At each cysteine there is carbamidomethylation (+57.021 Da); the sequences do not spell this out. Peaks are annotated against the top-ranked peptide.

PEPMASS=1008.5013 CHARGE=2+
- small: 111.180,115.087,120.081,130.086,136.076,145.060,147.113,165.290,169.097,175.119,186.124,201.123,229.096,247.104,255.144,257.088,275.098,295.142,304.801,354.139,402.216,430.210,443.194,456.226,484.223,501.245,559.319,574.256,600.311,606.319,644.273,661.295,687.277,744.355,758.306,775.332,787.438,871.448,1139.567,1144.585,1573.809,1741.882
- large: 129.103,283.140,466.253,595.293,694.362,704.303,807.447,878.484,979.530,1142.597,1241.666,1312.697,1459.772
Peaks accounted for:
175.119 y1
466.253 y4
595.293 y5
694.362 y6
807.447 y7
878.484 y8
979.530 y9
1142.597 y10
1241.666 y11
1312.697 y12
1459.772 y13
1573.809 y14
1741.882 y16
871.448 y16++
275.098 b3
443.194 b5
704.303 b7
775.332 b8
257.088 b3-H2O
354.139 b4-H2O
687.277 b7-NH3
758.306 b8-NH3
247.104 a3
145.060 internal-GS
169.097 internal-PA
283.140 internal-PAN
430.210 internal-PANF
501.245 internal-PANFA
600.311 internal-PANFAV
120.081 immonium F
136.076 immonium Y
Interpretation: (carb)-SGSPANFAVYTALVEPHGR, probability 0.99
Monoisotopic mass: 2014.9861 Da
Explained intensity: 84%
From protein: Serine hydroxymethyltransferase, cytosolic (SHMT1, P34896)
Protein positions: 119-137

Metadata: Species sampled: Homo sapiens. Sample conditions: material: liver tissue; method: LC-MS/MS, Q Exactive HF. Peptides were fragmented with HCD.